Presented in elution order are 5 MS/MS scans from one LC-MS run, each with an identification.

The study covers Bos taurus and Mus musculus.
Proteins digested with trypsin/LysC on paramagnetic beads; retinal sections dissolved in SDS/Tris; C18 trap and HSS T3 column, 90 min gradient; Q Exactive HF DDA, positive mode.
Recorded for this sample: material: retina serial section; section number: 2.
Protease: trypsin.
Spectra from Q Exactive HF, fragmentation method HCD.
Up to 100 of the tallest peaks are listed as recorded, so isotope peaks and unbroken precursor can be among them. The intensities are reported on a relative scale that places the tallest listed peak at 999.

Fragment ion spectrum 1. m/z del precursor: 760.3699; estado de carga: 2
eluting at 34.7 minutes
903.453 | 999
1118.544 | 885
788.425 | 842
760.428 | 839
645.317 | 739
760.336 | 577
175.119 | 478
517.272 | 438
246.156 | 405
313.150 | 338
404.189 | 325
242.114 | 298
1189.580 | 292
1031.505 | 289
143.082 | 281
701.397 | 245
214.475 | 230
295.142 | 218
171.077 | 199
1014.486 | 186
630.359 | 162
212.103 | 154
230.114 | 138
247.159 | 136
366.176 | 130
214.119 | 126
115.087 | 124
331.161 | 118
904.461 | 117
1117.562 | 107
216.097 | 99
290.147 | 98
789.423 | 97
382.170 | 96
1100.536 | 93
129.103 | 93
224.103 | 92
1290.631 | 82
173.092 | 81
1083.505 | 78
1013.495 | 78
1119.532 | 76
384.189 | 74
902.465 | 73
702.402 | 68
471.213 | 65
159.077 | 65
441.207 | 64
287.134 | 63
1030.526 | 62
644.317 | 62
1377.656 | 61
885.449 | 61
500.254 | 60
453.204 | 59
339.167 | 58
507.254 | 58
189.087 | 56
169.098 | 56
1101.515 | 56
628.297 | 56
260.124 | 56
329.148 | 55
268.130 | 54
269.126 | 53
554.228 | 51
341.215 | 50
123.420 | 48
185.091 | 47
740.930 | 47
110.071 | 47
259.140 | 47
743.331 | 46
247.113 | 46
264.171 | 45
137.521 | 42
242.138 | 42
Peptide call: AASTASQN[+0.9840]SAIINDR
Estimated confidence: confident
Modifications: deamidation on N8
Molecular formula: C60H102N20O26
Share of listed intensity explained: 61%
Cleavages seen: 13 of 14
Order not shown by the fragments: none
Labelled peaks: 903.453 is y8 | 1118.544 is y10 | 788.425 is y7 | 175.119 is y1 | 517.272 is y4 | 313.150 is b4-H2O | 404.189 is y3 | 242.114 is AST-H2O internal | 1189.580 is y11 | 1031.505 is y9 | 143.082 is b2 | 701.397 is y6 | 171.077 is ST-H2O internal | 1014.486 is y9-NH3 | 630.359 is y5 | 212.103 is b3-H2O | 230.114 is b3 | 115.087 is a2 | 331.161 is b4 | 904.461 is y8 isotope | 216.097 is SQ internal | 290.147 is y2 | 789.423 is y7 isotope | 1100.536 is y10-H2O | 1290.631 is y12 | 173.092 is TA internal | 1013.495 is y9-H2O | 384.189 is b5-H2O | 702.402 is y6 isotope | 159.077 is AS internal | 287.134 is ASQ internal | 1377.656 is y13 | 885.449 is y8-H2O | 507.254 is y9-H2O++ | 189.087 is ST internal | 1101.515 is y10-NH3 | 260.124 is AST internal | 269.126 is ASQ-H2O internal

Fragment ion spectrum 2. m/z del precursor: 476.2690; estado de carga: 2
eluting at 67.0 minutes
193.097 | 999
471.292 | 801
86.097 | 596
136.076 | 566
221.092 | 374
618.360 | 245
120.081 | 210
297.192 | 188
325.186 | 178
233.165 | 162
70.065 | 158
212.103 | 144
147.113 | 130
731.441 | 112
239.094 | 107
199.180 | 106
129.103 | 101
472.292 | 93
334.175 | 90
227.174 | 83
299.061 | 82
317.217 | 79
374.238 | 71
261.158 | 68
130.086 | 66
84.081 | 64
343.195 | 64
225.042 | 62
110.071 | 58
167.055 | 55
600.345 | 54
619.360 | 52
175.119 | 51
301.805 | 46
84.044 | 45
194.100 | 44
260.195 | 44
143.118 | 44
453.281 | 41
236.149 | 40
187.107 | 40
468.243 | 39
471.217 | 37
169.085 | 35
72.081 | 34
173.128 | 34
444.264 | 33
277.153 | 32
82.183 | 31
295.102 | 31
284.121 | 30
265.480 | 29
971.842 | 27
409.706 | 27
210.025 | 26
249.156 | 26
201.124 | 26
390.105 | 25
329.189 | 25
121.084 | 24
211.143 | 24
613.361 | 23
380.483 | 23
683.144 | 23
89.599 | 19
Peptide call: GYLFPGGLK
Estimated confidence: confident
Modifications: none
Molecular formula: C47H70N10O11
Share of listed intensity explained: 76%
Cleavages seen: 7 of 8
Order not shown by the fragments: G1-Y2
Labelled peaks: 193.097 is a2 | 471.292 is y5 | 86.097 is imm. L/I | 136.076 is imm. Y | 221.092 is b2 | 618.360 is y6 | 120.081 is imm. F | 325.186 is PGGL internal | 233.165 is LF-CO internal | 70.065 is imm. P | 212.103 is PGG internal | 147.113 is y1 | 731.441 is y7 | 129.103 is y1-H2O | 472.292 is y5 isotope | 334.175 is b3 | 317.217 is y3 | 374.238 is y4 | 261.158 is LF internal | 130.086 is y1-NH3 | 84.081 is imm. K-NH3 | 619.360 is y6 isotope | 194.100 is a2 isotope | 260.195 is y2 | 236.149 is y5++ | 277.153 is YL internal | 121.084 is imm. F isotope

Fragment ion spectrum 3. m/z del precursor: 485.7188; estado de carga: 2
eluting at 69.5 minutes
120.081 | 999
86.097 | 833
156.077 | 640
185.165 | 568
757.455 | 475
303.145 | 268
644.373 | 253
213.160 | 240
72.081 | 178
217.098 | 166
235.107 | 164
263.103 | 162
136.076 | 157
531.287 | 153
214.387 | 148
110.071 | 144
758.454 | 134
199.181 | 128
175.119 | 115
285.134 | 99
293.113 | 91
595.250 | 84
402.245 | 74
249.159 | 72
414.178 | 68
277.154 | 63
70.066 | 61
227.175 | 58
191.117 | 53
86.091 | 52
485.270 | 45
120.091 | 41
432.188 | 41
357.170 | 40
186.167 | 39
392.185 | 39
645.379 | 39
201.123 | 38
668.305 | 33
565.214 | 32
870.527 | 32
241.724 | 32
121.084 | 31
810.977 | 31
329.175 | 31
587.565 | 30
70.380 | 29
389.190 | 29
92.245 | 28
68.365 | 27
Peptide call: FDIYEFH
Estimated confidence: confident
Modifications: none
Molecular formula: C48H59N9O13
Share of listed intensity explained: 54%
Cleavages seen: 5 of 6
Order not shown by the fragments: F1-D2
Labelled peaks: 120.081 is imm. F | 86.097 is imm. L/I | 156.077 is y1 | 303.145 is y2 | 235.107 is a2 | 263.103 is b2 | 136.076 is imm. Y | 110.071 is imm. H | 285.134 is y2-H2O | 293.113 is YE internal | 595.250 is y4 | 249.159 is IY-CO internal | 414.178 is y3-H2O | 277.154 is IY internal | 432.188 is y3 | 392.185 is DIY internal | 121.084 is imm. F isotope

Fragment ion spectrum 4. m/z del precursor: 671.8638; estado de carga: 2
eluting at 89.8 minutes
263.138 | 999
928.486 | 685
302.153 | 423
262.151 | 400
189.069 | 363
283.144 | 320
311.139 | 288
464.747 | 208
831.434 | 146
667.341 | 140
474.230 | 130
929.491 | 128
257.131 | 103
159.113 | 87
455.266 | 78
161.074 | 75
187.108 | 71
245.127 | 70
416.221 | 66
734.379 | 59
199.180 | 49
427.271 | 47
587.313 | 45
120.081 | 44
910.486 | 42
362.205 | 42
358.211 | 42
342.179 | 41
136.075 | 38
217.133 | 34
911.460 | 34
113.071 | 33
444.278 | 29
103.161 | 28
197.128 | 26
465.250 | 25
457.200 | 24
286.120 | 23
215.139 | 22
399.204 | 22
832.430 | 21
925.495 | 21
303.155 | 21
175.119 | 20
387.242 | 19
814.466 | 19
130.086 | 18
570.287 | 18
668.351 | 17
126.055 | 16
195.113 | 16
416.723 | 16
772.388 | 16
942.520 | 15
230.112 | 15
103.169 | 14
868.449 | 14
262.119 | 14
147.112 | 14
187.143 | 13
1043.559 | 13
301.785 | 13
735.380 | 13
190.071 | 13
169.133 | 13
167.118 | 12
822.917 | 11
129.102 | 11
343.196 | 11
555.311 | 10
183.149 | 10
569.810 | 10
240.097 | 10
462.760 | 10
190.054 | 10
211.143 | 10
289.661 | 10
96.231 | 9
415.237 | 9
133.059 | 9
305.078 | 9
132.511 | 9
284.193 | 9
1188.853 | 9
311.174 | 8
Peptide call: GMLIPPFIPDSR
Estimated confidence: confident
Modifications: none
Molecular formula: C62H99N15O16S
Share of listed intensity explained: 56%
Cleavages seen: 9 of 11
Order not shown by the fragments: G1-M2, P9-D10
Labelled peaks: 928.486 is y8 | 302.153 is b3 | 262.151 is y2 | 189.069 is b2 | 464.747 is y8++ | 831.434 is y7 | 667.341 is PPFIPD internal | 474.230 is y4 | 929.491 is y8 isotope | 455.266 is MLIP internal | 161.074 is a2 | 245.127 is y2-NH3 | 416.221 is y7++ | 734.379 is y6 | 587.313 is y5 | 120.081 is imm. F | 358.211 is PFI internal | 342.179 is PPF internal | 911.460 is y8-NH3 | 465.250 is y8++ isotope | 457.200 is y4-NH3 | 832.430 is y7 isotope | 303.155 is b3 isotope | 175.119 is y1 | 387.242 is a4 | 570.287 is y5-NH3 | 195.113 is PP internal | 416.723 is y7++ isotope | 735.380 is y6 isotope | 190.071 is b2 isotope | 167.118 is PP-CO internal | 183.149 is IP-CO internal | 211.143 is IP internal | 415.237 is b4

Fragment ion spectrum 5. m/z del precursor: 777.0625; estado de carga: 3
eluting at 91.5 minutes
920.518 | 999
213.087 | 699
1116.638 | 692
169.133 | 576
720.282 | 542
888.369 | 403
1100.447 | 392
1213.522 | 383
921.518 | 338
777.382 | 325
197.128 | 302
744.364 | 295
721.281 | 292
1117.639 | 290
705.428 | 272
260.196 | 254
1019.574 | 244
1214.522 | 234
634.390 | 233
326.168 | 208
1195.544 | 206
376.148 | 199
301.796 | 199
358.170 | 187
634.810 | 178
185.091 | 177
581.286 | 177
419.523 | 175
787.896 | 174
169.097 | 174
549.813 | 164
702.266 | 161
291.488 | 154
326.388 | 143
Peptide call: SPYDQEPAPDLPVSQAAW[+3.9949]ILK
Estimated confidence: probable
Modifications: oxidation to kynurenine on W18
Molecular formula: C106H161N25O34
Share of listed intensity explained: 78%
Cleavages seen: 9 of 20
Order not shown by the fragments: S1-P2, Y3-E6, P7-A8, P9-D10, P12-V13, S14-Q15, A17-I19, L20-K21
Labelled peaks: 920.518 is y8 | 213.087 is PD internal | 1116.638 is y10 | 169.133 is PV-CO internal | 720.282 is b6 | 888.369 is b8 | 1100.447 is b10 | 1213.522 is b11 | 921.518 is y8 isotope | 197.128 is PV internal | 721.281 is b6 isotope | 1117.639 is y10 isotope | 705.428 is y6 | 260.196 is y2 | 1214.522 is b11 isotope | 634.390 is y5 | 326.168 is PDL internal | 376.148 is PYD internal | 358.170 is SQAA internal | 185.091 is b2 | 169.097 is PA internal | 549.813 is y10-H2O++ | 702.266 is b6-H2O